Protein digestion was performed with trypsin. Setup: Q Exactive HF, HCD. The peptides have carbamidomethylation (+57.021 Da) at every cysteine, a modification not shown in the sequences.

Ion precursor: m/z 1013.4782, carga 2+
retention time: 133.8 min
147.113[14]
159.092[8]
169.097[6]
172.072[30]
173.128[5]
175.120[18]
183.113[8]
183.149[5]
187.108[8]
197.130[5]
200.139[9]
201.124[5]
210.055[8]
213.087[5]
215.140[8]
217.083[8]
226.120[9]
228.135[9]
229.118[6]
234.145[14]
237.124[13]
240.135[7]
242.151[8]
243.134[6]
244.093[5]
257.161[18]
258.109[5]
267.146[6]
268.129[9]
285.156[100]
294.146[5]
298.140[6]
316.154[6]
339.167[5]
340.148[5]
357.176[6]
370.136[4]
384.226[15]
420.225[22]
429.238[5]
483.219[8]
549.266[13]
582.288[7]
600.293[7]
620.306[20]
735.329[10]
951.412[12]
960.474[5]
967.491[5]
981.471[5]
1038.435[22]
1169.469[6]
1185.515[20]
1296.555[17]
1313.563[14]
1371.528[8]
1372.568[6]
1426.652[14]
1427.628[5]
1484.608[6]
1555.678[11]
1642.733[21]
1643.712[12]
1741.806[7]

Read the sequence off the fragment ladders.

With a charge of 2+, the precursor at m/z 1013.4782 amounts to 2024.942 Da as a neutral molecule.

y ladder, read from the C-terminal end, beginning with water plus a proton (19.018):
y1 147.113: +128.095 = K
y2 234.145: +87.032 = S
y3 420.225: +186.080 = W
y4 549.266: +129.041 = E
y5 620.306: +71.040 = A
y6 735.329: +115.023 = D
y8 951.412: +216.083 = possibly D + T, or E + S (order not shown)
y9 1038.435: +87.023 = S
y10 1185.515: +147.080 = F
y11 1313.563: +128.048 = Q
y12 1426.652: +113.089 = L/I
y13 1555.678: +129.026 = E
Whole peptide (MH+) minus the last y ion: 470.27 = a gap of unknown composition

b ladder (N-terminus first), start = proton (1.007):
b2 172.072: +171.065 = possibly G + N (order not shown)
b3 285.156: +113.084 = L/I
b4 384.226: +99.070 = V
b6 600.293: +216.067 = possibly D + T, or E + S (order not shown)

Between the cleavages of b 384.226 and y 1555.678, by the precursor mass: 87.05 = S

These singly charged ions give only part of the sequence: {171.065}LVSELQFS{216.083}DAEWSK. I and L are not distinguished.

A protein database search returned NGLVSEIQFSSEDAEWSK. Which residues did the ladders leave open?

NG accounts for the 171.065 gap (calc. 171.064).
SE accounts for the 216.083 gap (calc. 216.075).
Whole peptide: calculated 2024.933 Da, measured 2024.942.

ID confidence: 99%
Explained peaks:
| m/z | ion |
|---|---|
| 147.11 | y1 |
| 159.09 | W immonium |
| 169.10 | internal-VS-H2O |
| 172.07 | b2 |
| 187.11 | internal-VS |
| 215.14 | internal-EI-CO |
| 217.08 | internal-SE |
| 234.15 | y2 |
| 242.15 | internal-IQ |
| 243.13 | internal-EI |
| 257.16 | a3 |
| 267.15 | b3-H2O |
| 268.13 | b3-NH3 |
| 285.16 | b3 |
| 298.14 | internal-VSE-H2O |
| 316.15 | internal-VSE |
| 384.23 | b4 |
| 420.23 | y3 |
| 429.24 | internal-LVSE |
| 549.27 | y4 |
| 582.29 | b6-H2O |
| 600.29 | b6 |
| 620.31 | y5 |
| 735.33 | y6 |
| 951.41 | y8 |
| 1038.44 | y9 |
| 1185.52 | y10 |
| 1296.56 | y11-NH3 |
| 1313.56 | y11 |
| 1426.65 | y12 |
| 1555.68 | y13 |
| 1642.73 | y14 |
| 1741.81 | y15 |